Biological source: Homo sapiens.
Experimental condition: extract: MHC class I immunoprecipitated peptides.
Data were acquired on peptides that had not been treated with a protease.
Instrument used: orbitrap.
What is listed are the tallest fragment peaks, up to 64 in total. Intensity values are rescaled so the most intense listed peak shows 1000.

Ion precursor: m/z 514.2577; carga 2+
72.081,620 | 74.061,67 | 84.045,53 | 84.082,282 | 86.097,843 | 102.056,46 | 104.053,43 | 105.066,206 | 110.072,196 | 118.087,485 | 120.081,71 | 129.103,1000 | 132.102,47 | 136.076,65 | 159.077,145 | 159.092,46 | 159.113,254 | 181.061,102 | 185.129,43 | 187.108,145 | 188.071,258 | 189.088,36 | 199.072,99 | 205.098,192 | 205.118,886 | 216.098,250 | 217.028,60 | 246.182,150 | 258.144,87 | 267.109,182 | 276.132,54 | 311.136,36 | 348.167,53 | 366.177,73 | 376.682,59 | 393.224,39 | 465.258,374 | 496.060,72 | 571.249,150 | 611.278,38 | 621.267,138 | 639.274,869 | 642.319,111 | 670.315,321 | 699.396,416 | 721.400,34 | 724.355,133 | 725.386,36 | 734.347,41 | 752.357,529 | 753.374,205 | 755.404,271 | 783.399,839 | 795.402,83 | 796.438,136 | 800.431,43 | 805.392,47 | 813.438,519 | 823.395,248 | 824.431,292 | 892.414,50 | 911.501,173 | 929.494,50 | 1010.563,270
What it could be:
#1 HEVGSELASV (confidence 99%)
Modifications: none
Mass error: +2.6 ppm
Share of listed intensity explained: 43%
Bonds covered: 6 of 9
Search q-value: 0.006
From protein: Zinc finger CCCH domain-containing protein 7A (ZC3H7A, Q8IWR0)
Species: Homo sapiens
Observed mass: 1026.501 Da
Annotated peaks:
72.081 → immonium V
84.045 → immonium E-18
86.097 → immonium L/I
102.056 → immonium E
110.072 → immonium H
118.087 → y1
159.077 → int. AS
185.129 → int. LA
187.108 → y2-18
205.118 → y2
258.144 → y3-18
267.109 → b2
311.136 → b6-18^2
348.167 → b3-18
366.177 → b3
376.682 → b7^2
611.278 → a6
621.267 → b6-18
639.274 → b6
734.347 → b7-18
752.357 → b7
795.402 → a8
823.395 → b8
892.414 → b9-18